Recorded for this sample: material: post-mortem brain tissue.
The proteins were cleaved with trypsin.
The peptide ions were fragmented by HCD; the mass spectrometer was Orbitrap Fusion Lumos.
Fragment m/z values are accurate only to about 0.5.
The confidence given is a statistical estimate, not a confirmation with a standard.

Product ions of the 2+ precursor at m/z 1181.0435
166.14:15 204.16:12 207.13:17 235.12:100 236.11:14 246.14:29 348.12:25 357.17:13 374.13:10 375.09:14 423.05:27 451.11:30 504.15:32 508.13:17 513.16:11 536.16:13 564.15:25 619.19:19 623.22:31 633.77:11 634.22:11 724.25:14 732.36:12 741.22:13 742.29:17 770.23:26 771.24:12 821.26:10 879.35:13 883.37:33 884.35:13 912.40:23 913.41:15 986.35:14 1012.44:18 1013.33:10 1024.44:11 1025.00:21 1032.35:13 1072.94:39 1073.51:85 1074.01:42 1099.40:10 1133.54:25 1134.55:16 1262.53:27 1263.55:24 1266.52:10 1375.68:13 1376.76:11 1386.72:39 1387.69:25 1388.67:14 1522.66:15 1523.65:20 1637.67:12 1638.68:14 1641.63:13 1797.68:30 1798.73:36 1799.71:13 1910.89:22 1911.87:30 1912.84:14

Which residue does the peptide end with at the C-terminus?
That is lysine (K).

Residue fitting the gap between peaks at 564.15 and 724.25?
Gap of 160.10 observed, consistent with residue mass 160.03 for cysteine (C) with carbamidomethylation.

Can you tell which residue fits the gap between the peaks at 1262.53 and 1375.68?
The residue mass of leucine or isoleucine (L/I) is 113.08, which matches the gap of 113.15.

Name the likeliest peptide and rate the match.
TDPHLC(cam)DFLETH(ox)FLDEEVK [90%]

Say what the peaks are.
y17^2+	1072.94
y14 isotope	1798.73
y4	504.15
b4	451.11
y15 isotope	1911.87
y14	1797.68
y2	246.14
a4	423.05
y10	1262.53
y9	1133.54
b5	564.15
y10 isotope	1263.55
y15	1910.89
y5	619.19
y9 isotope	1134.55
y12	1522.66
y13 isotope	1638.68
b6	724.25
y3	375.09
b8	986.35
y11	1375.68
a5	536.16
y7	879.35
y8	1032.35
y3-H2O	357.17
y13	1637.67
y6	732.36
y16^2+	1024.44
y11 isotope	1376.76
b7-H2O	821.26
b9	1099.40

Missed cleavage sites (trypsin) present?
No, none.

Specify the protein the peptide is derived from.
Ferritin light chain (FTL, P02792), residues 122 to 140.